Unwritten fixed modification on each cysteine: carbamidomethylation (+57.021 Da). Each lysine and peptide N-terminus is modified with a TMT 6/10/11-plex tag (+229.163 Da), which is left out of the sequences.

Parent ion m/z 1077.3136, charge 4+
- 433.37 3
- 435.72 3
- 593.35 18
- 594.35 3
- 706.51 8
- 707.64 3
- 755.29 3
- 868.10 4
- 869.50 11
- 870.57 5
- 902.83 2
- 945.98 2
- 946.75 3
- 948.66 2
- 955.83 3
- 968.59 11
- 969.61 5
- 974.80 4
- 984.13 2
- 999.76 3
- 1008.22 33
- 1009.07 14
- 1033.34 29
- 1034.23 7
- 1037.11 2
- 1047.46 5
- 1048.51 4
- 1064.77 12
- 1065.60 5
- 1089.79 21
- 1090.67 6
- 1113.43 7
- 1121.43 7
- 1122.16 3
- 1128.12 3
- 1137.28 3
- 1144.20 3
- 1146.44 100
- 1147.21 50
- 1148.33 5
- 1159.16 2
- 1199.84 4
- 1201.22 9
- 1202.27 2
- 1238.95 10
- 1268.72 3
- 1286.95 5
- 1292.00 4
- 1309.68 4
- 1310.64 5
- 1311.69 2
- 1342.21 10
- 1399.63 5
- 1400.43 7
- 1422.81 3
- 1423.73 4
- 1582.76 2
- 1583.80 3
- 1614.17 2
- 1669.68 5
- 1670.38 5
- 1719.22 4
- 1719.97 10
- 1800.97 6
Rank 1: HLEEPLSLQ[Deamidated]ELDTSSGVLLPFFDPDTNIVYLCGK (65%)
Neutral mass: 4305.225 Da
Peak identities: y_2 at 433.37, y_3 at 593.35, y_3 13C at 594.35, y_4 at 706.51, y_4 13C at 707.64, y_5 at 869.50, y_5 13C at 870.57, b_6 at 948.66, y_6 at 968.59, y_6 13C at 969.61, b_16²⁺ at 984.13, y_15²⁺ at 1008.22, b_17²⁺ at 1033.34, y_16²⁺ at 1064.77, b_19²⁺ at 1146.44, b_21²⁺ at 1268.72, b_22²⁺ at 1342.21, b_30²⁺ at 1800.97

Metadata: The sample material stems from Homo sapiens. Proteolysis was carried out with trypsin. For these measurements the instrument was Orbitrap Fusion Lumos and fragmentation was done by CID. Low-resolution MS/MS; allow 0.5 m/z on fragment masses.